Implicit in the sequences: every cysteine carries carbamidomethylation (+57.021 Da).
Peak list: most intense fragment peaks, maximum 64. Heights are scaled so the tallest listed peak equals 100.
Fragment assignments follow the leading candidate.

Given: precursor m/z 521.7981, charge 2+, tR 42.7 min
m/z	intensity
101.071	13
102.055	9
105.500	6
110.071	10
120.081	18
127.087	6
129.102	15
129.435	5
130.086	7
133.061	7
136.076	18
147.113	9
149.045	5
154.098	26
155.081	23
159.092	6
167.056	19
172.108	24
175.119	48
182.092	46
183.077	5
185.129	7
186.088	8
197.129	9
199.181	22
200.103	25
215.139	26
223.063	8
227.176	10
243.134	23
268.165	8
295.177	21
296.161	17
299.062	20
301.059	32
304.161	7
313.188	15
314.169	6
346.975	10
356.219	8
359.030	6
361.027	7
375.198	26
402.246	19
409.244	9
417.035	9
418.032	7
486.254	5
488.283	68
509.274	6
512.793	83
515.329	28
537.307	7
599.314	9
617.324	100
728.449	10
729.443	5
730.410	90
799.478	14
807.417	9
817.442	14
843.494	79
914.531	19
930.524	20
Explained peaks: 617.32 -> y(5), 730.41 -> y(6), 512.79 -> precursor-H2O 2+, 843.49 -> y(7), 488.28 -> y(4), 175.12 -> y(1), 182.09 -> b(2)-H2O, 215.14 -> int(LE-CO), 375.20 -> y(3), 200.10 -> b(2), 172.11 -> a(2), 243.13 -> int(LE), 199.18 -> int(LL-CO), 295.18 -> b(3)-H2O, 914.53 -> y(8), 296.16 -> b(3)-NH3, 313.19 -> b(3), 101.07 -> a(1), 227.18 -> int(LL), 599.31 -> y(5)-H2O, 409.24 -> b(4)-NH3, 102.06 -> Imm-E, 356.22 -> int(LLE), 185.13 -> int(AL), 537.31 -> b(5)-H2O, 304.16 -> y(2), 314.17 -> int(ELA), 183.08 -> b(2)-NH3
Proposed peptide: QALLELAER
How sure: near certain
Competing matches: nothing close
Mods: none; Elemental formula: C45H79N13O15; Calculated mass: 1041.5819 Da; Mass error: -0.2 ppm; Cleavages seen: 8 of 8; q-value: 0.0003; Protein match: ATP synthase subunit b-delta (atpFH, P9WPV3); Location: 277-285; Organism: Mycobacterium tuberculosis

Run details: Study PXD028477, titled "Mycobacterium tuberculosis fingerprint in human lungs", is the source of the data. The study's record names Homo sapiens and Mycobacterium tuberculosis H37Rv. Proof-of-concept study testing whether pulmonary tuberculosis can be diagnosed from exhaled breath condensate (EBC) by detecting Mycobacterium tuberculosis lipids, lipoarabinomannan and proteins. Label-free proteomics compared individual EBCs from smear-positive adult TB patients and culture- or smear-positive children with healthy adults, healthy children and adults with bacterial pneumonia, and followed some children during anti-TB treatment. EBC lyophilised; 35 µg protein in 5% SDS, TCEP/chloroacetamide, S-Trap trypsin digestion; nanoLC C18 50 cm, 60 min gradient, Q Exactive HF-X DDA top12 HCD; Mascot search against human and M. tuberculosis H37Rv. Conditions of this sample: material: exhaled breath condensate; extract: total protein, trypsin digest. Proteins were digested with trypsin. The instrument used was Q Exactive HF-X.